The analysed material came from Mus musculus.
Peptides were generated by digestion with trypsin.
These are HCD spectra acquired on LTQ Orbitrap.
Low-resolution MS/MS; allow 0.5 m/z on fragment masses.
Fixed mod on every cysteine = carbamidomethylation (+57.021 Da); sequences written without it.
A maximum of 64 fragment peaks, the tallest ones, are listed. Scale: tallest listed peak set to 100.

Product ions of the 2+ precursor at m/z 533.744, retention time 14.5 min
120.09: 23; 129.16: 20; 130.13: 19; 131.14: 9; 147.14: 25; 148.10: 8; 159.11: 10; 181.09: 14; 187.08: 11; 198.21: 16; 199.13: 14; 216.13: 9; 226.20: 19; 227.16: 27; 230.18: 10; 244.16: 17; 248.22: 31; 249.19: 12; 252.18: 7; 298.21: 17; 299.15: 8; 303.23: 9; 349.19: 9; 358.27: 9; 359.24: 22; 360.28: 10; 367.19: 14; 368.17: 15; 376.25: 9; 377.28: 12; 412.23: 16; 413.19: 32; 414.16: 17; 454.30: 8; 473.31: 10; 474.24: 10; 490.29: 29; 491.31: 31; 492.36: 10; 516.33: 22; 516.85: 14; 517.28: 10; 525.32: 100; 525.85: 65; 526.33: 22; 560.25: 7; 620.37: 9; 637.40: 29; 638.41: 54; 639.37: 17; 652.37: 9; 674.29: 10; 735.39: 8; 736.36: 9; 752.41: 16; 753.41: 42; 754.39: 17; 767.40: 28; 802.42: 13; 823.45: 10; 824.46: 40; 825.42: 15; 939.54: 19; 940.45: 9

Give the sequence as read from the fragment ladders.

With a charge of 2+, the precursor at m/z 533.744 amounts to 1065.473 Da as a neutral molecule.

y fragments, read from the C-terminus, starting with one water and one proton (19.018):
y1 147.14: +128.12 = K/Q
y2 248.22: +101.08 = T
y3 376.25: +128.03 = K/Q
y4 490.29: +114.04 = N
y5 637.40: +147.11 = F
y6 752.41: +115.01 = D
y7 823.45: +71.04 = A
Gap between the last y ion and the whole peptide (MH+): 243.03 = a gap that fits D + K/Q, or E + N, or G + W, or R + S (order open)

These steps get as far as {243.03}ADFN(K/Q)T(K/Q), leaving the gaps open.

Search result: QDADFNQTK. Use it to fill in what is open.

The gap of 243.03 is QD, calculated 243.086.
Whole peptide: calculated 1065.473 Da, measured 1065.473.

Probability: 99%
Fragment assignments: [(120.09, "imm F"), (129.16, "y1-H2O+"), (147.14, "y1+"), (216.13, "a2+"), (226.20, "b2-H2O+"), (227.16, "b2-NH3+"), (230.18, "y2-H2O+"), (244.16, "b2+"), (248.22, "y2+"), (298.21, "b3-NH3+"), (358.27, "y3-H2O+"), (359.24, "y3-NH3+"), (376.25, "y3+"), (412.23, "b4-H2O+ or y7++"), (413.19, "b4-NH3+"), (473.31, "y4-NH3+"), (490.29, "y4+"), (560.25, "b5-NH3+"), (620.37, "y5-NH3+"), (637.40, "y5+"), (674.29, "b6-NH3+"), (735.39, "y6-NH3+"), (752.41, "y6+"), (802.42, "b7-NH3+"), (823.45, "y7+")]